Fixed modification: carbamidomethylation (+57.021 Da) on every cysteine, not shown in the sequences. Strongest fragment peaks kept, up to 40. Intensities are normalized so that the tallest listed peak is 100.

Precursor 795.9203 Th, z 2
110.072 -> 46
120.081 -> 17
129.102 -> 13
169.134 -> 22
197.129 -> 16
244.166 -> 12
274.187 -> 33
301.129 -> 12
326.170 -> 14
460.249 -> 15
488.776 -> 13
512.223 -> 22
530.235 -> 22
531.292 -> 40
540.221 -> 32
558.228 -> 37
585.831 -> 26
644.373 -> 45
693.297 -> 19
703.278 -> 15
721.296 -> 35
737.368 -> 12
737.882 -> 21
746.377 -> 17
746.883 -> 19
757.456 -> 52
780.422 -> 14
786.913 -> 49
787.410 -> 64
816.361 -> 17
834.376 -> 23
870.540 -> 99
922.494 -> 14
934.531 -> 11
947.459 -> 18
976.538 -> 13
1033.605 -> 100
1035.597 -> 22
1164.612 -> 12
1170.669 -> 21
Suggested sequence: EGSFHYLLIAADRV, 99%
Mods: none | Explained intensity: 77% | Bonds covered: 9 of 13 | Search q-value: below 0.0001 | Taxon: Amycolatopsis mediterranei | Measured neutral mass: 1589.826 Da | Residues whose order the peaks leave open: E1-F4, A11-D12
Identified fragments: 1033.605 -> y9, 870.540 -> y8, 787.410 -> precursor-NH3²⁺, 757.456 -> y7, 786.913 -> precursor-H2O²⁺, 110.072 -> imm H, 644.373 -> y6, 531.292 -> y5, 558.228 -> b5, 721.296 -> b6, 274.187 -> y2, 540.221 -> b5-H2O, 585.831 -> y10²⁺, 834.376 -> b7, 530.235 -> a5, 1170.669 -> y10, 693.297 -> a6, 947.459 -> b8, 120.081 -> imm F, 816.361 -> b7-H2O, 460.249 -> y4, 703.278 -> b6-H2O, 737.368 -> b13²⁺, 301.129 -> internal HY

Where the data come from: The specimen is from Amycolatopsis mediterranei S699. Experimental condition: material: cells. Proteins were digested with trypsin. Run on Q Exactive.